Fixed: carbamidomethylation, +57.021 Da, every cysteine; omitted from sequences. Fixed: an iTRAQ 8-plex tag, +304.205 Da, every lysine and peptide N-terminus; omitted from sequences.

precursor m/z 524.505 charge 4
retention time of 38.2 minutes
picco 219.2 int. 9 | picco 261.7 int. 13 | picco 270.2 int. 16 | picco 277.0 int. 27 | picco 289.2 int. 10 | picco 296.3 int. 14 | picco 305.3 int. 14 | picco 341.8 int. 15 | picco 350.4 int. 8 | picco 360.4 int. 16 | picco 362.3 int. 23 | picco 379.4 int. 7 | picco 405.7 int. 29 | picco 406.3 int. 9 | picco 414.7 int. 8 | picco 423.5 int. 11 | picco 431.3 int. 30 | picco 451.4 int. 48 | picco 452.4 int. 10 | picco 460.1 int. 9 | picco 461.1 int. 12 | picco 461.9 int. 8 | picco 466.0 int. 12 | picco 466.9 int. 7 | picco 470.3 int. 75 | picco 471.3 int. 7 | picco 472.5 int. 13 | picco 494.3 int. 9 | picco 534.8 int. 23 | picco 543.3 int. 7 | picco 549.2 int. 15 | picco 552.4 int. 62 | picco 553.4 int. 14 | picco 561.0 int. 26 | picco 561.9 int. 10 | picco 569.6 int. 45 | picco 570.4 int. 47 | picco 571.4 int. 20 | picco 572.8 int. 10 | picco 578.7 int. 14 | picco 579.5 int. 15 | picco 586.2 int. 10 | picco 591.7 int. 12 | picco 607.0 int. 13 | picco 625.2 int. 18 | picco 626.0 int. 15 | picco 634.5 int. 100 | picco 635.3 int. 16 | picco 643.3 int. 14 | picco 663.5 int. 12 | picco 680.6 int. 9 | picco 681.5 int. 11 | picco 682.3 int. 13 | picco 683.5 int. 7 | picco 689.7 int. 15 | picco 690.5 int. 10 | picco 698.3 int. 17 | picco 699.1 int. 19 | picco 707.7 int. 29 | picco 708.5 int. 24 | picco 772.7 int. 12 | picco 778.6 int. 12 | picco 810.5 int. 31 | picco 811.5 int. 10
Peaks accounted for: y1 +K at 451.4, y2 +T at 552.4, y3 +E at 681.5, y4 2+ +F at 414.7, y8 2+ at 643.3, b1 +G at 362.3, b3 +CC at 682.3, b4 +Q at 810.5, b5 2+ +E at 470.3, b6 2+ +E at 534.8, b7 2+ +A at 570.4, b8 2+ +Q at 634.5, b10 2+ +FE at 772.7, a2 at 494.3, y9 2+ or b9 2+ at 707.7, y1 M+1 at 452.4, y2 M+1 at 553.4, b3 M+1 at 683.5, b4 M+1 at 811.5
Sequences that fit:
* GCCQEEAQFETK	99%
Monoisotopic mass: 2093.9971 Da
Bonds covered: 10 of 11
Neutral mass: 2093.991 Da
Order not shown by the fragments: none

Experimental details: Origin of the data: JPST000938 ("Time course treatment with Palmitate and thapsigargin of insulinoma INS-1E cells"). The sample under study is from Rattus rattus. The sample: material: INS-1E insulinoma cells; strain: INS-1E. The peptides come from proteins digested with trypsin. Instrument and fragmentation method: LTQ Orbitrap Velos, CID. Expect fragment mass errors of up to 0.5 m/z.